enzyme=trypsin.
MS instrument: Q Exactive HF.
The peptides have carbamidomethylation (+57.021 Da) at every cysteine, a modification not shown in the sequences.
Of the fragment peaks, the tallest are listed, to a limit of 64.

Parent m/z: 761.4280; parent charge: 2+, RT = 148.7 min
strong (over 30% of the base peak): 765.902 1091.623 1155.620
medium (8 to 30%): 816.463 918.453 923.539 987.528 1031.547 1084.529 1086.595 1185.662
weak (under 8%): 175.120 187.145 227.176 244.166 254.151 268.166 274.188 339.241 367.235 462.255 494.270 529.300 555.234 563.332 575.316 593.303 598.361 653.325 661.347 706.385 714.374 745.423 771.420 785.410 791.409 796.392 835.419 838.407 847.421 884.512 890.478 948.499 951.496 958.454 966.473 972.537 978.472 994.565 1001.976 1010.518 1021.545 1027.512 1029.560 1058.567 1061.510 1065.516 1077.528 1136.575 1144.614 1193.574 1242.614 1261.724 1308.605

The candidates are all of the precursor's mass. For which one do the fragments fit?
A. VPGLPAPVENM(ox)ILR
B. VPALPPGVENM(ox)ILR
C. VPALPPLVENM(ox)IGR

A

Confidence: secure, 99%
Peak identities: 1091.623 -> y10-CH4SO | 1155.620 -> y10 | 987.528 -> y8 | 923.539 -> y8-CH4SO | 1058.567 -> y9 | 494.270 -> y8^2 | 791.409 -> y6 | 339.241 -> a4 | 1261.724 -> y12-CH4SO | 994.565 -> y9-CH4SO | 268.166 -> internal PGL | 254.151 -> b3 | 175.120 -> y1 | 367.235 -> b4 | 890.478 -> y7